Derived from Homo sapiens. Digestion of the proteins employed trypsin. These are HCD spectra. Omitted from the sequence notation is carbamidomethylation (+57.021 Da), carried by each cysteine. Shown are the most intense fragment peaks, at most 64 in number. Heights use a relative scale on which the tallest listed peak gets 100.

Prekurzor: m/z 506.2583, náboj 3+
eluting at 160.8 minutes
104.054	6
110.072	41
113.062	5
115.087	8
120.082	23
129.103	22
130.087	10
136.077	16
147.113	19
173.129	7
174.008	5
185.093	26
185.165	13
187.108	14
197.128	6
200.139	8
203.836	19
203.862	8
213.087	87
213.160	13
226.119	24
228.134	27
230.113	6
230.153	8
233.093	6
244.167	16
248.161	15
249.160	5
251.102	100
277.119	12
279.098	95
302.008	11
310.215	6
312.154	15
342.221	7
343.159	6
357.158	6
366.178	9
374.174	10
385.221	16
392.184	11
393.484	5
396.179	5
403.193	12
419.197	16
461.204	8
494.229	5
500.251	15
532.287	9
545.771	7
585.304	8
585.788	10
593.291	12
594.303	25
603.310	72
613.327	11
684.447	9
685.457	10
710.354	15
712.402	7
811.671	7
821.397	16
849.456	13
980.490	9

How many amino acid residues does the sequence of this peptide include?
13 amino acid residues.

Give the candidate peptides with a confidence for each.
1. PDVPQMHVIDHTK, 99%

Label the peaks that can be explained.
immonium M 104.05; immonium H 110.07; y(1)-H2O 129.10; y(1)-NH3 130.09; y(1) 147.11; a(2) 185.09; internal VI-CO 185.17; internal VP 197.13; b(2) 213.09; internal VI 213.16; internal PQ 226.12; y(2)-H2O 230.15; y(2) 248.16; b(3) 312.15; internal PQM 357.16; internal IDH 366.18; y(3) 385.22; b(7)(2+) 403.19; y(4) 500.25; y(9)-H2O(2+) 545.77; internal PQMHV 593.29; y(10)-H2O(2+) 594.30; y(10)(2+) 603.31; y(5) 613.33; y(12)(2+) 710.35; y(6) 712.40; y(7) 849.46; y(8) 980.49

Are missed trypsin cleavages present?
Zero missed sites.

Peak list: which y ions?
y1, y2, y3, y4, y5, y6, y7, y8, y10 and y12.

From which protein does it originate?
Glutamine amidotransferase-like class 1 domain-containing protein 3, mitochondrial (GATD3, P0DPI2), residues 82 to 94.

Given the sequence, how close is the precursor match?
The m/z should be 506.2574 in theory, so the error is +1.8 ppm.